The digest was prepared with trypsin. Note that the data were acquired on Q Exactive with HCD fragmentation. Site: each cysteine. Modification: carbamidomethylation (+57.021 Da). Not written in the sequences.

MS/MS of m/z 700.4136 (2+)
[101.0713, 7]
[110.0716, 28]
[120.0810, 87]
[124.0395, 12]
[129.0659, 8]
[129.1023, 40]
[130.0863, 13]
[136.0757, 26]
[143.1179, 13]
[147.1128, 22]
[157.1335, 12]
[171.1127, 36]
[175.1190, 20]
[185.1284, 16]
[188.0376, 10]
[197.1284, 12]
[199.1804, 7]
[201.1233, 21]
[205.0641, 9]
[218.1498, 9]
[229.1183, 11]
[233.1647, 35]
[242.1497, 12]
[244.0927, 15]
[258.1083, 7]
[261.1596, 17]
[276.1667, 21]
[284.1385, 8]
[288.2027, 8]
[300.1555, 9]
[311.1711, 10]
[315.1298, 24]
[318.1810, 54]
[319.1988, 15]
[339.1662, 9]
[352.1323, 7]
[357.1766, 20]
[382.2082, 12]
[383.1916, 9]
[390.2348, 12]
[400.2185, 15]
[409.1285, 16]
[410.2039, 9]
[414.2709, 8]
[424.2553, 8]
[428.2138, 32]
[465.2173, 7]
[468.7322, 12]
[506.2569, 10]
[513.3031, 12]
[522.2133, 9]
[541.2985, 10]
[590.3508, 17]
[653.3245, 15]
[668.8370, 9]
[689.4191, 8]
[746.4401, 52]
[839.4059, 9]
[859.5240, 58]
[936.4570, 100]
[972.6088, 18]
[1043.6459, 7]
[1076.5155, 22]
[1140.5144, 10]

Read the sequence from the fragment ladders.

Precursor (2+) at m/z 700.4136: neutral mass 1398.813 Da.

The y ions, taken from the C-terminus, build up from water plus a proton (19.018):
y1 147.1128: +128.0950 = K
y2 218.1498: +71.0370 = A
y3 319.1988: +101.0490 = T
y4 390.2348: +71.0360 = A
y6 590.3508: +200.1160 = a gap (could be L/I + S, or T + V, in either order)
y7 689.4191: +99.0683 = V
y8 746.4401: +57.0210 = G
y9 859.5240: +113.0839 = L/I
y10 972.6088: +113.0848 = L/I
y11 1043.6459: +71.0371 = A
Difference between MH+ and the last y ion: 356.17 = an open gap

With a proton (1.007) as the starting point, the b ladder from the N-terminus reads:
b2 171.1127: +170.1054 = a gap (could be A + V, or G + L/I, in either order)
b3 242.1497: +71.0370 = A
b4 357.1766: +115.0269 = a gap consistent with D
b5 428.2138: +71.0372 = A
b6 541.2985: +113.0847 = L/I

Reading, N- to C-terminus: <gap 170.1054>A<gap 115.0269>ALLGV<gap 200.1160>ATAK (unresolved stretches are given as masses). Any L could be I.

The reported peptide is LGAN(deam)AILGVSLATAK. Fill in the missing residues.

The gap of 170.1054 is LG, calculated 170.106.
The gap of 115.0269 is N(deam), calculated 115.027.
The gap of 200.1160 is SL, calculated 200.116.
Whole peptide: calculated 1398.808 Da, measured 1398.813.

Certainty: confident
Peak labels:
147.1128,y1
218.1498,y2
319.1988,y3
390.2348,y4
590.3508,y6
689.4191,y7
746.4401,y8
859.5240,y9
972.6088,y10
1043.6459,y11
171.1127,b2
242.1497,b3
357.1766,b4
428.2138,b5
541.2985,b6
129.1023,y1-H2O
130.0863,y1-NH3
201.1233,y2-NH3
339.1662,b4-H2O
410.2039,b5-H2O
143.1179,a2
400.2185,a5
513.3031,a6
244.0927,internal-GAN(deam)
258.1083,internal-AN(deam)A
300.1555,internal-N(deam)AI
315.1298,internal-GAN(deam)A